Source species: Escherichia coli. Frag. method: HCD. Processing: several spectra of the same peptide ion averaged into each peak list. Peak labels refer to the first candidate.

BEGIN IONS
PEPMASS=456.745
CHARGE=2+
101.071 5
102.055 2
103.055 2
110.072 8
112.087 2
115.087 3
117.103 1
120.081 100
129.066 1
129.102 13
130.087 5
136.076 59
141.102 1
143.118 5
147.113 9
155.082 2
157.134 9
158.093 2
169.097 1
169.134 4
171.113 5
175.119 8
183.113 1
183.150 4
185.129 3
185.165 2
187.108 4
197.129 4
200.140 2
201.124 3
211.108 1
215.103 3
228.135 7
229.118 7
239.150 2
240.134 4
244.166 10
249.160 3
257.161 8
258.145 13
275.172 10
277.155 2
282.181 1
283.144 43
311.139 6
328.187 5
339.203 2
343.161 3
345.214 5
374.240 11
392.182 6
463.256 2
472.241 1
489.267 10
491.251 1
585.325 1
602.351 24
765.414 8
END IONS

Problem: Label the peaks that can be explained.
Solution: 147.113: y1; 275.172: y2; 374.240: y3; 489.267: y4; 602.351: y5; 765.414: y6; 311.139: b2; 129.102: y1-H2O; 130.087: y1-NH3; 257.161: y2-H2O; 258.145: y2-NH3; 472.241: y4-NH3; 585.325: y5-NH3; 283.144: a2; 187.108: internal DV-CO; 200.140: internal VQ-CO; 201.124: internal LD-CO; 215.103: internal DV; 228.135: internal VQ; 229.118: internal LD; 249.160: internal YL-CO; 277.155: internal YL; 328.187: internal LDV; 343.161: internal DVQ; 392.182: internal YLD; 491.251: internal YLDV; 101.071: immonium Q; 120.081: immonium F; 136.076: immonium Y

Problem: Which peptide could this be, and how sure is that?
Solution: FYLDVQK
Posterior probability: 99%

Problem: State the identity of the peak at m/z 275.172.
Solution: The signal at m/z 275.172 is annotated y2: the last 2 residues (QK), charge 1+.

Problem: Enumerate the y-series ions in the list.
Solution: y1, y2, y3, y4, y5 and y6.